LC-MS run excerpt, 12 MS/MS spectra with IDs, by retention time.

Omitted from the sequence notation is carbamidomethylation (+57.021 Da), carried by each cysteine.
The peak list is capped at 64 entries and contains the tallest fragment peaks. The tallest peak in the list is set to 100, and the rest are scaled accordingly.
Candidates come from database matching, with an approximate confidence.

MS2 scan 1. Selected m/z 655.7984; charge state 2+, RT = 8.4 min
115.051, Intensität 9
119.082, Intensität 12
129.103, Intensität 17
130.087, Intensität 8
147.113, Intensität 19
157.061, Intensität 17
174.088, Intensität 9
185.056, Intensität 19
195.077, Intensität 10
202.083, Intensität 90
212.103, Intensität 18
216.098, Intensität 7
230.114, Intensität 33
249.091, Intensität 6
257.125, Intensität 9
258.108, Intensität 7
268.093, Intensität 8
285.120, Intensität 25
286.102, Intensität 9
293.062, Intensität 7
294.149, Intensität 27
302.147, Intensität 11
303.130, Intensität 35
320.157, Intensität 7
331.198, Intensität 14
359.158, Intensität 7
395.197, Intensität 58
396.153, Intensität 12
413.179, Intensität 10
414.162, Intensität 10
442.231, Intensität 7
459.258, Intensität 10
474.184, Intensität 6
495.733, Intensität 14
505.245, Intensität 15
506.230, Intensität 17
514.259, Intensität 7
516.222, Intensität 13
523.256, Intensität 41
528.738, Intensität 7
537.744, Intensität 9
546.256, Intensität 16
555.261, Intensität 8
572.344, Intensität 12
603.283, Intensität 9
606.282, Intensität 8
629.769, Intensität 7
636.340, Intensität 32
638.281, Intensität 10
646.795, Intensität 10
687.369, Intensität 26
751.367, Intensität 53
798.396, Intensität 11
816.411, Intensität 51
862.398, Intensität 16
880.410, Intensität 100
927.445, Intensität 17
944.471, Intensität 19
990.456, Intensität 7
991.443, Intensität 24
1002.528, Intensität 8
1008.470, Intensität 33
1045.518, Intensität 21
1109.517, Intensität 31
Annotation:
880.410	y(7)
202.083	b(2)
395.197	y(3)
751.367	y(6)
816.411	y(7)-64
523.256	y(4)
303.130	b(3)
230.114	internal TQ
1008.470	y(8)
636.340	y(5)
1109.517	y(9)
294.149	y(2)
687.369	y(6)-64
285.120	b(3)-18
991.443	y(8)-17
1045.518	y(9)-64
944.471	y(8)-64
147.113	y(1)
185.056	b(2)-17
212.103	internal TQ-18
506.230	y(4)-17
129.103	y(1)-18
862.398	y(7)-18
546.256	y(9)-18(2+)
505.245	y(4)-18
495.733	y(8)-18(2+)
331.198	y(3)-64
572.344	y(5)-64
459.258	y(4)-64
413.179	b(4)-18
646.795	p-18(2+)
414.162	b(4)-17
174.088	a(2)
286.102	b(3)-17
603.283	y(10)-18(2+)
130.087	y(1)-17
555.261	y(9)(2+)
258.108	internal QE
990.456	y(8)-18
359.158	internal TQE
216.098	internal NT
249.091	internal TM(+15.99)
474.184	internal TQED
Candidates, best first: {"SNTQEDIQTM(+15.99)K": "secure, 99%"}
Observed mass: 1309.582 Da

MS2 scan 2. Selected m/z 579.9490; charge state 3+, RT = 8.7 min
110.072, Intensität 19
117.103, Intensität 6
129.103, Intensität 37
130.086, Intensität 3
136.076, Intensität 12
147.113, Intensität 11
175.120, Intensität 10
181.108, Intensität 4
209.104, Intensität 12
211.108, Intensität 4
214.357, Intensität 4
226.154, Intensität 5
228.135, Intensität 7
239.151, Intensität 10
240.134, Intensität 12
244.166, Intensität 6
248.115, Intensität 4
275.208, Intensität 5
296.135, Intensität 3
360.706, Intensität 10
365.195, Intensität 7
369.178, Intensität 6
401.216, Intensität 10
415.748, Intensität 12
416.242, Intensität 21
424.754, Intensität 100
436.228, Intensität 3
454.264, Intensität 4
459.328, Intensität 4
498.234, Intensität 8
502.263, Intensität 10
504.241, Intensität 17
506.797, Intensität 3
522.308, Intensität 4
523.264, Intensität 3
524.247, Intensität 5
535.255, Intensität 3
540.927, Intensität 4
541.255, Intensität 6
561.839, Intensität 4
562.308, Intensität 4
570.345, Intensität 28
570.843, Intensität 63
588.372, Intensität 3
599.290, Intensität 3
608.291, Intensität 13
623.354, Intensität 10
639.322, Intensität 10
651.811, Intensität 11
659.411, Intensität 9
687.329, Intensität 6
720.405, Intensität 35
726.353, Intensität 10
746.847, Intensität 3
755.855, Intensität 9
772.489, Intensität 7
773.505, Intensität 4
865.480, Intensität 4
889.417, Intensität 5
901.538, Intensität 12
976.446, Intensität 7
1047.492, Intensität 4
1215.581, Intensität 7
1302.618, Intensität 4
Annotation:
110.072	imm H
504.241	y(14)(3+)
608.291	y(11)(2+)
240.134	internal PAA
136.076	imm Y
651.811	y(12)(2+)
401.216	y(3)
726.353	y(6)
639.322	y(5)
502.263	y(4)
175.120	y(1)
755.855	y(14)(2+)
498.234	b(10)-17(2+)
365.195	b(3)
228.135	b(2)
976.446	y(8)
1215.581	y(11)
541.255	b(11)-18(2+)
687.329	y(13)(2+)
524.247	y(9)(2+)
889.417	y(7)
1047.492	y(9)
1302.618	y(12)
211.108	b(2)-17
296.135	internal HAS
599.290	y(11)-18(2+)
746.847	y(14)-18(2+)
523.264	b(5)
436.228	b(4)
Candidates, best first: {"VQHASPAASYSHTPER": "secure, 99%"}
Observed mass: 1736.825 Da
Probably co-isolated: QKEIAEALKK (2+, m/z 579.35): y(1) 147.113, y(2) 275.208, y(4) 459.328, y(5) 588.372, y(6) 659.411, y(8) 901.538

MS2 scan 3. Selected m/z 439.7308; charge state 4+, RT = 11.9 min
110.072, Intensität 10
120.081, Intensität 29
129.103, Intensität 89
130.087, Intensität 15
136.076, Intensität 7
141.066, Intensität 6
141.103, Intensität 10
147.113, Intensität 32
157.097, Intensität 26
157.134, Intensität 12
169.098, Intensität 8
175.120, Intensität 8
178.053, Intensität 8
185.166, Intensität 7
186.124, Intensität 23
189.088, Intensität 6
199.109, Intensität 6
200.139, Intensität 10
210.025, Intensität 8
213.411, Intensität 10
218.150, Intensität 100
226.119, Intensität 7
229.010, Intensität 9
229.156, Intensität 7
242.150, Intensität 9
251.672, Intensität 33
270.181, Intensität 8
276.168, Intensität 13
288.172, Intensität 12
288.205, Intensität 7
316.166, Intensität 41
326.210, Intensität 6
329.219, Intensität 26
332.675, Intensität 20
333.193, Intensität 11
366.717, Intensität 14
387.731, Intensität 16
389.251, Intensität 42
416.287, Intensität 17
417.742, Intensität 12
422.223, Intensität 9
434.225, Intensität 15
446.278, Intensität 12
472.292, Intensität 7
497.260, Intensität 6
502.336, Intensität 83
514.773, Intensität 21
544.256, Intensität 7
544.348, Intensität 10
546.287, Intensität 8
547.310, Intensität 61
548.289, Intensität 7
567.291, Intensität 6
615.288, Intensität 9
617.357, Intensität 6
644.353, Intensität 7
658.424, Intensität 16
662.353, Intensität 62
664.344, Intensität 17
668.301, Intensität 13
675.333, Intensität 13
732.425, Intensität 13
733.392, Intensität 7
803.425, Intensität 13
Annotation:
514.773	y(8)(2+)
675.333	y(5)
803.425	y(6)
157.134	a(2)
110.072	imm H
175.120	y(1)
546.287	y(4)
136.076	imm Y
288.205	y(2)
Candidates, best first: {"LAHKYDPQKEEELR": "probable, 90%"}
Observed mass: 1754.894 Da

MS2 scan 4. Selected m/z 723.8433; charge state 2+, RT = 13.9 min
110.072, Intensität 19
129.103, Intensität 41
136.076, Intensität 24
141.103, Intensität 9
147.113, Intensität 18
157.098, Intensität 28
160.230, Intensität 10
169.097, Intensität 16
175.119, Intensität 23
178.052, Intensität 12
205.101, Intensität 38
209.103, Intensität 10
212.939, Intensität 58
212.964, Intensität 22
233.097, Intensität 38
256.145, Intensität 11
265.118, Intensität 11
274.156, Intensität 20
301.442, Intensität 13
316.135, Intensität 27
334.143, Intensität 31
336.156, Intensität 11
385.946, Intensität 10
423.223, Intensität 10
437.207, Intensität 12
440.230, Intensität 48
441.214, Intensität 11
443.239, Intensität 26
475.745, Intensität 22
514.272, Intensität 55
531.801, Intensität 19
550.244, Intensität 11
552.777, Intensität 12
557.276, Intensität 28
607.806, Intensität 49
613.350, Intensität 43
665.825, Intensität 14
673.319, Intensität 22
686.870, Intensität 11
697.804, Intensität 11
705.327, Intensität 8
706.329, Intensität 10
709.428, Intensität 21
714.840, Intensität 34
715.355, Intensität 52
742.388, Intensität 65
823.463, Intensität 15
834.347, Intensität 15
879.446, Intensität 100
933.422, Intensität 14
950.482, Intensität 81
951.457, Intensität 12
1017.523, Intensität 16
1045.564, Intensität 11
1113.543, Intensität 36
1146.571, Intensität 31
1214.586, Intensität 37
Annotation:
879.446	y(8)
950.482	y(9)
742.388	y(7)
514.272	y(5)
607.806	y(11)(2+)
440.230	y(8)(2+)
613.350	y(6)
233.097	b(2)
205.101	a(2)
1214.586	y(11)
1113.543	y(10)
714.840	p-18(2+)
334.143	b(3)
557.276	y(10)(2+)
316.135	b(3)-18
443.239	y(4)
136.076	imm Y
175.119	y(1)
475.745	y(9)(2+)
673.319	y(12)(2+)
110.072	imm H
834.347	b(7)
933.422	b(8)
265.118	internal TY
336.156	internal TYA
550.244	b(5)-18
209.103	internal AH
Candidates, best first: {"TMTYAHEVAGPNR": "secure, 99%"}
Observed mass: 1445.672 Da

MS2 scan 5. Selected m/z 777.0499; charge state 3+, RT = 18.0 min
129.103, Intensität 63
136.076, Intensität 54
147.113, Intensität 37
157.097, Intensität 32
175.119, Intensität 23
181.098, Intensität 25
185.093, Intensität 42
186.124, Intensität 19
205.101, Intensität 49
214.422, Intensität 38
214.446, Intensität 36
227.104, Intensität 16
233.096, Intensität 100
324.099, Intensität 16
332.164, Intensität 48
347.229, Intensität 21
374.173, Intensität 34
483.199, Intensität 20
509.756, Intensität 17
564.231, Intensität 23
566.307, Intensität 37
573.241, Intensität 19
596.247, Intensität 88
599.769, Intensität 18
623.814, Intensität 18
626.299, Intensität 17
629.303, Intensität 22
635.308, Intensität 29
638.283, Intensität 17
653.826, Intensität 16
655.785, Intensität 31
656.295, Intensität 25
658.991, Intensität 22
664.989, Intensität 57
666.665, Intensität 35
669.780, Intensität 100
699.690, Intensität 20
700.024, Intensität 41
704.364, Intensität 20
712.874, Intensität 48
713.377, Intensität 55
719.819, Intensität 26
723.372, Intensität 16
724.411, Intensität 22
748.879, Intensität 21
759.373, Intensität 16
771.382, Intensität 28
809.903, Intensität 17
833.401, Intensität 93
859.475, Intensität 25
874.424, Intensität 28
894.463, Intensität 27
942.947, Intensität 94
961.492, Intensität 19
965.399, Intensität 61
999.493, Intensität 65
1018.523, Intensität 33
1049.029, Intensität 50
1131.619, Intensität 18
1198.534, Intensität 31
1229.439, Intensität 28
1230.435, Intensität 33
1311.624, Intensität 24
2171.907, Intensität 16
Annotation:
233.096	b(2)
942.947	y(17)(2+)
833.401	y(8)
999.493	y(18)(2+)
129.103	y(1)-18
1049.029	y(19)(2+)
205.101	a(2)
332.164	b(3)
700.024	y(19)(3+) iso1
147.113	y(1)
566.307	y(11)(2+)
666.665	y(18)(3+)
1018.523	y(10)
1198.534	b(10)
771.382	p-17(3+)
874.424	y(16)(2+)
1311.624	b(11)
748.879	b(13)(2+)
347.229	y(3)
699.690	y(19)(3+)
961.492	y(9)
599.769	b(10)(2+)
1131.619	y(11)
623.814	y(12)(2+)
809.903	y(15)(2+)
509.756	y(10)(2+)
Candidates, best first: {"TMVIHEKEDDLGKGGNEESLK": "secure, 99%"}
Observed mass: 2328.128 Da

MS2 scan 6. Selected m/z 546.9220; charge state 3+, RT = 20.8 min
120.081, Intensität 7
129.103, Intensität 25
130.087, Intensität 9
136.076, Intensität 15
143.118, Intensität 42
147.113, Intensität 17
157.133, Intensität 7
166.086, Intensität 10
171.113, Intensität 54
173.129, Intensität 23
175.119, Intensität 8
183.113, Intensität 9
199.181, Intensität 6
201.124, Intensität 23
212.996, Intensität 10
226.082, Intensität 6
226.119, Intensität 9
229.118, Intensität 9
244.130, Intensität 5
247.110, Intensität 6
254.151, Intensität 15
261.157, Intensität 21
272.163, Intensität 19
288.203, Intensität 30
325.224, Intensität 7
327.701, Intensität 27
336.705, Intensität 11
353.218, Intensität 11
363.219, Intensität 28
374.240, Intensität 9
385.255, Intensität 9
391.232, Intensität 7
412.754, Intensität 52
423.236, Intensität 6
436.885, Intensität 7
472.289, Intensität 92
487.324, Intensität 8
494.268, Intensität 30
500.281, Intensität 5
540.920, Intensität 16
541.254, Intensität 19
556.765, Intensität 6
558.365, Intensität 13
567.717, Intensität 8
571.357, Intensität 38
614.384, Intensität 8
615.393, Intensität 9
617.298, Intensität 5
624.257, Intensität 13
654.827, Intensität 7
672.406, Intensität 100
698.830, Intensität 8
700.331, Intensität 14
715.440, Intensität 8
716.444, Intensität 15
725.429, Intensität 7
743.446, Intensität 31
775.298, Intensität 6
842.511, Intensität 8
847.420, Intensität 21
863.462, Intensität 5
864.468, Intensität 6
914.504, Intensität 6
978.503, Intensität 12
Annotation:
129.103	y(1)-18
261.157	y(2)
541.254	p-17(3+)
147.113	y(1)
540.920	p-18(3+)
136.076	imm Y
558.365	y(5)
624.257	b(10)-18(2+)
130.087	y(1)-17
374.240	y(3)
567.717	b(9)-18(2+)
698.830	y(11)(2+)
487.324	y(4)
226.082	b(2)-17
775.298	b(6)-17
244.130	y(2)-17
617.298	y(10)(2+)
Candidates, best first: {"QNYDRDCEALINK": "secure, 99%"}
Observed mass: 1637.744 Da

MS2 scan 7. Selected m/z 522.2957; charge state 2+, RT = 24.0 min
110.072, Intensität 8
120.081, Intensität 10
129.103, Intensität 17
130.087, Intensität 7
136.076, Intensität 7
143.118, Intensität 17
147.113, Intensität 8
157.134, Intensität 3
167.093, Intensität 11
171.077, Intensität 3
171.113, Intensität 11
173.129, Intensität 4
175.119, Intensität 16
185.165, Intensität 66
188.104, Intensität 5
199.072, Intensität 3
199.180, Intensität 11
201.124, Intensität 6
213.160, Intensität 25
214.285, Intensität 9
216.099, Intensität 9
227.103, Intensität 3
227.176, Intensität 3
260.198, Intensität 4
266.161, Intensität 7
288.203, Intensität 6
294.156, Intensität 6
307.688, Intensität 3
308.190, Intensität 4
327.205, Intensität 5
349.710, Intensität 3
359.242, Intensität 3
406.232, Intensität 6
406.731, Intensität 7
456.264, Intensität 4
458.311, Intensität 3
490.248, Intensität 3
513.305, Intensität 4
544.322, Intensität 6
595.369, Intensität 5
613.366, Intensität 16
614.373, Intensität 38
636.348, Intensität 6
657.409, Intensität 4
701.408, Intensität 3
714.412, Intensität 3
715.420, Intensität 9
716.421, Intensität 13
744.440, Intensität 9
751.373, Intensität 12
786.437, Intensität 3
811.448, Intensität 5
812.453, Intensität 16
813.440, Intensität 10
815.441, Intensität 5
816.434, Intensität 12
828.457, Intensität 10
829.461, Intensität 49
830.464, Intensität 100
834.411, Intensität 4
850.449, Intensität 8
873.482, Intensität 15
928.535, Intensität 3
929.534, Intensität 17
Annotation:
143.118	a(2)
175.119	y(1)
873.482	y(8)
171.113	b(2)
744.440	y(7)
544.322	y(5)
288.203	y(2)
657.409	y(6)
359.242	y(3)
Candidates, best first: {"AVESINAAIR": "probable, 90%"}
Observed mass: 1042.577 Da

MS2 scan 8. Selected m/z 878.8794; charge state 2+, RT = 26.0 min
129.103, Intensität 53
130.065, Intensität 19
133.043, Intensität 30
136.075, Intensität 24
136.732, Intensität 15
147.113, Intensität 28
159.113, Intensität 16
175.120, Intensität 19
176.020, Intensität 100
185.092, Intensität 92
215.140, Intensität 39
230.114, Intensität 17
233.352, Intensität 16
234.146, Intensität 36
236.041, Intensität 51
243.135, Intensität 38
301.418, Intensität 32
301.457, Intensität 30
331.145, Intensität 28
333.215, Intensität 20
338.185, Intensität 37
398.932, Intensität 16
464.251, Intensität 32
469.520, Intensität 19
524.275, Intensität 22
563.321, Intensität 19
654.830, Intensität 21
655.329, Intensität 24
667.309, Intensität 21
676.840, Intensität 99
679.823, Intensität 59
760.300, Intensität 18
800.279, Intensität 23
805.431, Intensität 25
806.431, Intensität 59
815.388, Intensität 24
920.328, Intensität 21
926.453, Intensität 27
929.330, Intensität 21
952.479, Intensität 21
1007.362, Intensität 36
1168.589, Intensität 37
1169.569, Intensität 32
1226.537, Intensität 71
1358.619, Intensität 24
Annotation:
1226.537	y(12)
129.103	y(1)-18
234.146	y(2)
464.251	y(4)
133.043	imm C(cam)
331.145	b(3)
147.113	y(1)
333.215	y(3)
563.321	y(5)
Candidates, best first: {"LGCAEGGCGACTVMVSK": "probable, 90%"}
Observed mass: 1755.744 Da

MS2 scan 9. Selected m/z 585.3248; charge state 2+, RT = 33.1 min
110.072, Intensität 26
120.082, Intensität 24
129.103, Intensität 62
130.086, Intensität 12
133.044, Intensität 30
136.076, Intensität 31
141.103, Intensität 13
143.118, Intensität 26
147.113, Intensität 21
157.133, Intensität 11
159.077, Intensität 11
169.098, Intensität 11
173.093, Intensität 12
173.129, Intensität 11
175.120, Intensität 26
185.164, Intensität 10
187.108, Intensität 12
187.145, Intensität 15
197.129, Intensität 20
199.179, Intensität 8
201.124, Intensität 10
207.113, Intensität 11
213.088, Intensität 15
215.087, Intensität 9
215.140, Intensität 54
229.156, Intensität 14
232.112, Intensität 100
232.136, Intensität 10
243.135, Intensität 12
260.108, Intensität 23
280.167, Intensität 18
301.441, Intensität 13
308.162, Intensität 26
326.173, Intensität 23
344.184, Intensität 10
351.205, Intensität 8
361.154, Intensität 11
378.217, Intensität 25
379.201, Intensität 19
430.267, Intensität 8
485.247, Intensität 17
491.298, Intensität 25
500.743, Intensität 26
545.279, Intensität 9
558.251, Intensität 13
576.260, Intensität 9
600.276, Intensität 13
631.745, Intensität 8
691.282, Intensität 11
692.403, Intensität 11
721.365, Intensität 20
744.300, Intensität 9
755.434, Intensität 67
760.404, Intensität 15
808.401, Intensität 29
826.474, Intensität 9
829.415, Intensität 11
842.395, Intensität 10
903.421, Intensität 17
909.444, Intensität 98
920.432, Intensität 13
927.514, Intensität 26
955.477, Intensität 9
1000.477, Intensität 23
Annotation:
755.434	y(7)
129.103	y(1)-18
215.140	a(2)
927.514	y(9)
378.217	y(7)(2+)
326.173	b(3)-18
147.113	y(1)
229.156	y(2)-17
130.086	y(1)-17
243.135	b(2)
344.184	b(3)
826.474	y(8)
430.267	y(4)
Candidates, best first: {"EITAPIDSPVK": "secure, 99%"}
Observed mass: 1168.635 Da

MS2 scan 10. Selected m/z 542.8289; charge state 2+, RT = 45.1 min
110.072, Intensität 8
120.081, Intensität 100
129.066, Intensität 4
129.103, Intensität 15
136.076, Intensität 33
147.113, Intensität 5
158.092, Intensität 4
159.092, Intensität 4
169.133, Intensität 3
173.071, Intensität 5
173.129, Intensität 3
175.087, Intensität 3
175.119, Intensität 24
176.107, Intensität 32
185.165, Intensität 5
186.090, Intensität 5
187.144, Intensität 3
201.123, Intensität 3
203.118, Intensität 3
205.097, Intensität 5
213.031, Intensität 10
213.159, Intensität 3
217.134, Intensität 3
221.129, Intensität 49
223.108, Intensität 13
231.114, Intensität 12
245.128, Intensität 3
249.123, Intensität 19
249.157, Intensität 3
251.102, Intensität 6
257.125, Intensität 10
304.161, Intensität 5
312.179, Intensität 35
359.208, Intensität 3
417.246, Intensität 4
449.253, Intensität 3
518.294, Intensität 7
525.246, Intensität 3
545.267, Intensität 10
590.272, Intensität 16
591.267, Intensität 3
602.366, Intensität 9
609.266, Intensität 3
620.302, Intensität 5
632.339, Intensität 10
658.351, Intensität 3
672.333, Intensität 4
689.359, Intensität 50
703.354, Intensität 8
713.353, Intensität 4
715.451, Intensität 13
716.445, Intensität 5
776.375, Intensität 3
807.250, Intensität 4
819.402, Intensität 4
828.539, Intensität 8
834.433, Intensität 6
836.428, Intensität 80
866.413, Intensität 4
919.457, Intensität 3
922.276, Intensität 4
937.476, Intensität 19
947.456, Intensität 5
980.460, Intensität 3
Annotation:
175.119	y(1)
715.451	y(6)
257.125	b(3)
602.366	y(5)
828.539	y(7)
129.066	b(2)
158.092	y(1)-17
Candidates, best first: {"AGQIINLVTR": "probable, 90%"}
Observed mass: 1083.643 Da

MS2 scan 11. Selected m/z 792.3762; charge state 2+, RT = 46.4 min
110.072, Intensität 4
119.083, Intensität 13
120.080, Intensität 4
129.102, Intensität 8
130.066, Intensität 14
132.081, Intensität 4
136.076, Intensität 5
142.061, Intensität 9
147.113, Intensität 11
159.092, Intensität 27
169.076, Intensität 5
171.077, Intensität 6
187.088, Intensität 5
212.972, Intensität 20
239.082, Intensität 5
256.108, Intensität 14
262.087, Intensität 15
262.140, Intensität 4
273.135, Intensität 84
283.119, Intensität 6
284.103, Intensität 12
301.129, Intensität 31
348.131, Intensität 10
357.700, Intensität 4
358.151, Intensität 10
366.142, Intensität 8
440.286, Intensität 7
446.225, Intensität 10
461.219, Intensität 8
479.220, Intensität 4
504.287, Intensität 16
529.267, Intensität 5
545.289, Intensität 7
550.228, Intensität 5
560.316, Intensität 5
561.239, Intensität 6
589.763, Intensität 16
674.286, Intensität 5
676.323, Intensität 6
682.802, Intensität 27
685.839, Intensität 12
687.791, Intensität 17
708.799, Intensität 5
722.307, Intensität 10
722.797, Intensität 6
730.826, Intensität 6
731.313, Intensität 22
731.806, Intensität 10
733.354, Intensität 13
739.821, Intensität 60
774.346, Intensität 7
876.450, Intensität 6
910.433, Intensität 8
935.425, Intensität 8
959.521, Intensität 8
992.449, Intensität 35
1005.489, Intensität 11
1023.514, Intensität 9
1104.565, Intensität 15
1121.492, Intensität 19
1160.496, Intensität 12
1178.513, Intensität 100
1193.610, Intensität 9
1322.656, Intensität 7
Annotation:
504.287	y(4)
262.087	b(2)
1160.496	b(10)-17
1005.489	y(8)-18
147.113	y(1)
1023.514	y(8)
1193.610	y(10)
910.433	y(7)
129.102	y(1)-18
959.521	y(8)-64
1322.656	y(11)
440.286	y(4)-64
561.239	b(5)
136.076	imm Y
Candidates, best first: {"TCEGLLYNEPLM(+15.99)K": "probable, 90%"}
Observed mass: 1582.738 Da

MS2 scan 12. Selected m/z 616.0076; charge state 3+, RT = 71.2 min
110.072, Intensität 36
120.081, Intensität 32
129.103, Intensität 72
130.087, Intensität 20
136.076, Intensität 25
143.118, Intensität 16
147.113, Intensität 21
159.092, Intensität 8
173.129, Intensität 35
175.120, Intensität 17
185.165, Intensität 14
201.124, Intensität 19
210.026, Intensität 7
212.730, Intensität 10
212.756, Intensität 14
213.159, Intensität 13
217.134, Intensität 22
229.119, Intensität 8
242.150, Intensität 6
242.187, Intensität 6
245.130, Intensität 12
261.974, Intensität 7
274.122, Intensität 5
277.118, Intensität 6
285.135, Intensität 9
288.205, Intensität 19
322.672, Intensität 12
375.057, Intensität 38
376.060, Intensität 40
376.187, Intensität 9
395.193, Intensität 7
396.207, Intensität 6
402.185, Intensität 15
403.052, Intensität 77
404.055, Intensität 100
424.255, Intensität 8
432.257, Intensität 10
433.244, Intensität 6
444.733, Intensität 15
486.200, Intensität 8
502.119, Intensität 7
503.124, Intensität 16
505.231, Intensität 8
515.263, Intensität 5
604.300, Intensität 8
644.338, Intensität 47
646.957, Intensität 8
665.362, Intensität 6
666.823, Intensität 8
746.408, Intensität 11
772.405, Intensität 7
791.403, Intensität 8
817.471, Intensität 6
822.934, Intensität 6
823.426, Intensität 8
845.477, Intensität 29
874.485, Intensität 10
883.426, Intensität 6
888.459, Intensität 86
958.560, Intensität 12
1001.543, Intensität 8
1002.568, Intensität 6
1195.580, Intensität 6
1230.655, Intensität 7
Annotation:
888.459	y(7)
644.338	y(5)
120.081	imm F
845.477	b(7)
175.120	y(1)
444.733	y(7)(2+)
958.560	b(8)
322.672	y(5)(2+)
746.408	b(6)
432.257	y(3)
376.187	internal DLF
505.231	internal DLFE
1001.543	y(8)
791.403	y(6)
242.187	b(2)
396.207	y(6)(2+)
Candidates, best first: {"LKDLFEVIPFPDKER": "secure, 99%"}
Observed mass: 1845.001 Da

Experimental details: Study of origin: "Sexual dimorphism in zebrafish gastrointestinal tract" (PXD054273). Sample: Danio rerio. Experimental condition: material: gastrointestinal tract. Proteolytic enzyme: trypsin. Spectra were acquired by HCD fragmentation; the instrument was Q Exactive HF.